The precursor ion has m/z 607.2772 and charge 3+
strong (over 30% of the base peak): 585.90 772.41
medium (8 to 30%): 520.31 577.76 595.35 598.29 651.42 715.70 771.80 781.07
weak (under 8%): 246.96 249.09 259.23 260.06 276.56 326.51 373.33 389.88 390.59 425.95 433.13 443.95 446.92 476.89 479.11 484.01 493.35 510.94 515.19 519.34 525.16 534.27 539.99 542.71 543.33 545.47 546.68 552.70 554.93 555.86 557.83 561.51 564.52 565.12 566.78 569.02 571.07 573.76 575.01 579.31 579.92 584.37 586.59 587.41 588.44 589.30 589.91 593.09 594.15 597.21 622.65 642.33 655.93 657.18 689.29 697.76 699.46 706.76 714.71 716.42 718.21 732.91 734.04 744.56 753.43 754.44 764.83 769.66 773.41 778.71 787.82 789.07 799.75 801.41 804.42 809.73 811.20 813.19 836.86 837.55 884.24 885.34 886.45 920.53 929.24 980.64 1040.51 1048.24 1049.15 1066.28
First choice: M(+15.99)ELEFDSSM(+15.99)SDGAKIK (confident)
PTMs: oxidation on M1 and oxidation on M9 | Formula: C75H122N18O30S2 | Calculated mass: 1818.8016 Da | Mass error: +4.5 ppm | Matched intensity: 49% | Cleavages seen: 7 of 15 | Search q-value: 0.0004 | Source protein: Cell division protein FtsZ (ftsZ, A0A2T5IR51) | Position in protein: 1-16 | Measured neutral mass: 1818.810 Da | Residues the ladder does not order: M1-E2, S7-S10, D11-K14, I15-K16
Assigned peaks: 519.34: b4 | 520.31: y10^2 | 577.76: y11^2 | 585.90: b10-18^2 | 595.35: b10^2 | 651.42: y12^2 | 715.70: y13^2 | 771.80: b14-18^2 | 772.41: y14^2 | 781.07: b14^2

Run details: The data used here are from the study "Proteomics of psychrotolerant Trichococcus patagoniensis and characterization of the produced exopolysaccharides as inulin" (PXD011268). The biological material was derived from Trichococcus patagoniensis. The sample: strain: DSM 18806T; material: cells; treatment: growth at 0 °C; extract: French press lysate, in-gel tryptic digest; fraction: gel slice b. Cleavage enzyme: trypsin. Which instrument and fragmentation? LTQ Orbitrap and CID. MS2 resolution: low (0.5 m/z tolerance).